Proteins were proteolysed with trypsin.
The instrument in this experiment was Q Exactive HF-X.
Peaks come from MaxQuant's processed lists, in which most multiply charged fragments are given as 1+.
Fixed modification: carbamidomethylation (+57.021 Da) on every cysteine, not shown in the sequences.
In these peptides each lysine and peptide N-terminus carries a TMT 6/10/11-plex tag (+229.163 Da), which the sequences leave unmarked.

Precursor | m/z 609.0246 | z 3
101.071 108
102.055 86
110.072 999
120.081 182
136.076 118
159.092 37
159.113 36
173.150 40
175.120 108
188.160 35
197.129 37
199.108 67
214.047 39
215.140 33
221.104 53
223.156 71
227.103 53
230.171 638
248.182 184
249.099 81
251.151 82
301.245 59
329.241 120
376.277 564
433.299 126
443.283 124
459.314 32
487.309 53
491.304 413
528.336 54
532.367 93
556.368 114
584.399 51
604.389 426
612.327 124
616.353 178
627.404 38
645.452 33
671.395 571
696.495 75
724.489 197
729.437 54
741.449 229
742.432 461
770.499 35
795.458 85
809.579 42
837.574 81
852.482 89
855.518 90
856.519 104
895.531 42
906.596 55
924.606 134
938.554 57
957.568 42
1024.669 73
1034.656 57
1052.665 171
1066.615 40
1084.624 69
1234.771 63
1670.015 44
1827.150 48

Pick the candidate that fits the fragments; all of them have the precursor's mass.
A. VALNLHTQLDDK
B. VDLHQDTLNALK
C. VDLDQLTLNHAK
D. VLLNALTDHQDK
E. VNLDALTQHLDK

Best fit: E

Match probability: 0.99
Marked peaks: 376.277 (y1) | 491.304 (y2) | 604.389 (y3) | 741.449 (y4) | 329.241 (b1) | 443.283 (b2) | 556.368 (b3) | 671.395 (b4) | 742.432 (b5) | 855.518 (b6) | 1084.624 (b8) | 852.482 (y5-NH3) | 938.554 (b7-H2O) | 1066.615 (b8-H2O) | 301.245 (a1) | 197.129 (internal LT-H2O) | 215.140 (internal LT) | 223.156 (internal HL-CO) | 251.151 (internal HL) | 101.071 (imm Q) | 110.072 (imm H) | 230.171 (cleaved tag)